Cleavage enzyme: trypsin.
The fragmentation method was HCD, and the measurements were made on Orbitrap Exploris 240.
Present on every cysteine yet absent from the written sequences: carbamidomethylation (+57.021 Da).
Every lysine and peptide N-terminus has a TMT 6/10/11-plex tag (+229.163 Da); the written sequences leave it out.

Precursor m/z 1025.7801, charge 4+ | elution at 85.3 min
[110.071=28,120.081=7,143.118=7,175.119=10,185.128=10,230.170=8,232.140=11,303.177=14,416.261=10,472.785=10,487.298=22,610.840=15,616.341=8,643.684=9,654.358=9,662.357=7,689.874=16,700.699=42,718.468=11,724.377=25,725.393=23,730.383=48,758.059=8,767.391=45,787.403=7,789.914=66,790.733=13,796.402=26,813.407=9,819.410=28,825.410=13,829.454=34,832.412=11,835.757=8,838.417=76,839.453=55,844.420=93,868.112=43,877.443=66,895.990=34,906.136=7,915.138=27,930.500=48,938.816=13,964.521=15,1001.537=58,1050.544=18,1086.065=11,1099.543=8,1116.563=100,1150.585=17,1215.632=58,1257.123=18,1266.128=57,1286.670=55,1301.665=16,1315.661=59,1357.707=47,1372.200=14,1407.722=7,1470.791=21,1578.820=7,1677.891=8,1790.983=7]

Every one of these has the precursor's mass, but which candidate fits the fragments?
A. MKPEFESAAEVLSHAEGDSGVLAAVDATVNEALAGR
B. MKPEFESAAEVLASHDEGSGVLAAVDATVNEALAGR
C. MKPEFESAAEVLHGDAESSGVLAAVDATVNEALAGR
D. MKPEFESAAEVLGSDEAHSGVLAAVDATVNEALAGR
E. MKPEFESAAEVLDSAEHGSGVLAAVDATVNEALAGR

MKPEFESAAEVLHGDAESSGVLAAVDATVNEALAGR (C). b and y ion matches: 38 for A, 37 for B, 45 for C, 37 for D and 37 for E.

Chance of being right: 99%
Annotation: Imm-H (110.071), Imm-F (120.081), y1 (175.119), int LA (185.128), whole tag (230.170), y2 (232.140), y3 (303.177), y4 (416.261), b4(2+) (472.785), y5 (487.298), b6(2+) (610.840), y6 (616.341), b7(2+) (654.358), b14(3+) (662.357), b8(2+) (689.874), b15(3+) (700.699), b2 (718.468), b16(3+) (724.377), b9(2+) (725.393), y7 (730.383), b17(3+) (767.391), b10(2+) (789.914), b18(3+) (796.402), b19(3+) (825.410), y8 (829.454), b11(2+) (839.453), b20(3+) (844.420), b21(3+) (877.443), b12(2+) (895.990), b22(3+) (915.138), y9 (930.500), b23(3+) (938.816), b13(2+) (964.521), y10 (1001.537), b15(2+) (1050.544), b16(2+) (1086.065), y11-NH3 (1099.543), y11 (1116.563), b17(2+) (1150.585), y12 (1215.632), b20-H2O(2+) (1257.123), b20(2+) (1266.128), y13 (1286.670), b21(2+) (1315.661), y14 (1357.707), b22(2+) (1372.200), b23(2+) (1407.722), y15 (1470.791), b10 (1578.820), b11 (1677.891), b12 (1790.983)